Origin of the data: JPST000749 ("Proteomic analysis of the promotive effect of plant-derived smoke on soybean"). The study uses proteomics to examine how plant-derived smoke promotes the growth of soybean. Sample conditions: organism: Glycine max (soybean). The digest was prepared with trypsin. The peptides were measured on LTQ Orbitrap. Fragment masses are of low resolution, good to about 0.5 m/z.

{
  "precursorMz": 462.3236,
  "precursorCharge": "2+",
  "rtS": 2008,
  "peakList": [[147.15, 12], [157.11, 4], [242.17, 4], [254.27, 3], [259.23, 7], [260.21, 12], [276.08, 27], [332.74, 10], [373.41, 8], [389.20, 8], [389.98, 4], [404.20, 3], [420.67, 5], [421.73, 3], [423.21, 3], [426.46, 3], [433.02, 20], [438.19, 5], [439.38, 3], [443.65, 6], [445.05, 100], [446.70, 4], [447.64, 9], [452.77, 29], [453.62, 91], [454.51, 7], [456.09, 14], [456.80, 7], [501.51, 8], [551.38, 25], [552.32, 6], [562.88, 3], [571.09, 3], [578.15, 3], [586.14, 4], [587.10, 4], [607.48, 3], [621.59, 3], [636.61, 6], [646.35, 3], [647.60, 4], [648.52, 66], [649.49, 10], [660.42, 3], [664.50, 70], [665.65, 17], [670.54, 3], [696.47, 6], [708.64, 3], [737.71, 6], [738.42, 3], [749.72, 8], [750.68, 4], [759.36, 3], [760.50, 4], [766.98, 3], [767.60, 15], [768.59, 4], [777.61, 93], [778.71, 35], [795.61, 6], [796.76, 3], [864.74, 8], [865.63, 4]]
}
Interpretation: RPALILLK, 75%; else RPALILIK, 20%
The I/L forms fit the peaks equally well.
Annotation (best match): 147.15 [y1]; 260.21 [y2]; 373.41 [y3]; 670.54 [y6]; 767.60 [y7]; 254.27 [b2]; 551.38 [b5]; 664.50 [b6]; 332.74 [b6^2]; 777.61 [b7]; 760.50 [b7-NH3]; 453.62 [p-H2O^2]; 552.32 [b5 isotope]; 665.65 [b6 isotope]; 768.59 [y7 isotope]; 778.71 [b7 isotope]